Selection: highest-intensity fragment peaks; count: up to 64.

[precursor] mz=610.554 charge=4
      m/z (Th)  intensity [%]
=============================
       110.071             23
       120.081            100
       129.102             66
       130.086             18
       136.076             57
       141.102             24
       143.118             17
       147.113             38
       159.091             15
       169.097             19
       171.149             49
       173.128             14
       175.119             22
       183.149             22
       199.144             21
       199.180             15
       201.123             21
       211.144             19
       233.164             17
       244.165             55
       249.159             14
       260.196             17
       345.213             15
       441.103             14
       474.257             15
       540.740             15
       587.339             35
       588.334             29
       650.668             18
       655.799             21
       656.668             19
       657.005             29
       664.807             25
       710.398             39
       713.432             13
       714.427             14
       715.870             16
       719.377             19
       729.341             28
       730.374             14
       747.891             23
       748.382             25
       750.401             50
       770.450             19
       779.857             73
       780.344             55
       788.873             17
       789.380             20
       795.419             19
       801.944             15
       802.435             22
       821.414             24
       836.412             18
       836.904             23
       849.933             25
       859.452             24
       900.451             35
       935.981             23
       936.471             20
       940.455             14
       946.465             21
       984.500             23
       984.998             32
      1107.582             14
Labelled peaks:
y1 147.11
y2 244.17
y3 345.21
y4 474.26
y5 587.34
y6 750.40
b11^2 540.74
b13^2 664.81
y1-H2O 129.10
y1-NH3 130.09
b13-H2O^2 655.80
b15-H2O^2 779.86
b15-NH3^2 780.34
internal VT-CO 173.13
internal VT 201.12
imm. H 110.07
imm. F 120.08
imm. Y 136.08
Top candidate: GGDENRGVTGHFTFTLYLETPK
Confidence: strong, 90%
Formula: C109H163N29O35; Measured neutral mass: 2438.187 Da

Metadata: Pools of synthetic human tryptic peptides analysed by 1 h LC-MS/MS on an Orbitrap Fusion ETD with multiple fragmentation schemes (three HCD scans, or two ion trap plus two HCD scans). Sample details: run type: standard. Fragmented using HCD. The peptides are synthetic standards.